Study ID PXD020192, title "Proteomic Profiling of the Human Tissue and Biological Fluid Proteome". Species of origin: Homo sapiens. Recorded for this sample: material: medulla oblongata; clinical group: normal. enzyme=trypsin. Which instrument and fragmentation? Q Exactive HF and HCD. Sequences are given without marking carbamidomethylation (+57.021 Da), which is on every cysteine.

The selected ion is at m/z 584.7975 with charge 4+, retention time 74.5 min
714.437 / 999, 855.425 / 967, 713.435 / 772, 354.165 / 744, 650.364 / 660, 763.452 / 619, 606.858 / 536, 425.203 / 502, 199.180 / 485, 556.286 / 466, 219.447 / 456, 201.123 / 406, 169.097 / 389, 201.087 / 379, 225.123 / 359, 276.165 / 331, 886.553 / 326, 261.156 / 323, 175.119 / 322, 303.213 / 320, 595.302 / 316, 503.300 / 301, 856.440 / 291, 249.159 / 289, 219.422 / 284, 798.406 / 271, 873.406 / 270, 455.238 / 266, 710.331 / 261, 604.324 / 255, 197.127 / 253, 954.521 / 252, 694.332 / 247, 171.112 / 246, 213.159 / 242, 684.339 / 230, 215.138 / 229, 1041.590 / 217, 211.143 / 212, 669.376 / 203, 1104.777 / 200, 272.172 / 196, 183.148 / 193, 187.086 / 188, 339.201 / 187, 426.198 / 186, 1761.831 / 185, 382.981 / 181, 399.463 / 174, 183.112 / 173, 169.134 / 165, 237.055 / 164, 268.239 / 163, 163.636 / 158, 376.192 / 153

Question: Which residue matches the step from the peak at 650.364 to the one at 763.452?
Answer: Spacing 113.088 -> leucine or isoleucine (L/I), residue mass 113.084.

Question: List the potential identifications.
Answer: KFGAVFLWDSGSSVGEITGHNK
Posterior probability: 99%

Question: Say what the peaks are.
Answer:
y2 +NK: 261.156
y4 +GH: 455.238
y5 +T: 556.286
y6 +I: 669.376
y7 +E: 798.406
y8 +G: 855.425
y14(2+): 694.332
b2 +KF: 276.165
b5 +GAV: 503.300
b6 +F: 650.364
b7 +L: 763.452

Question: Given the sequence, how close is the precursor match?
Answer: The calculated value is m/z 584.7972, and the resulting error is +0.5 ppm.

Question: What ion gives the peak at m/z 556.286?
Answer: m/z 556.286 is labelled y5, which refers to the last 5 residues (TGHNK), charge 1+.

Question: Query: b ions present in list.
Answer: b2, b5, b6 and b7.

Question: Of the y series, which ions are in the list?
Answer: y2, y4, y5, y6, y7, y8 and y14.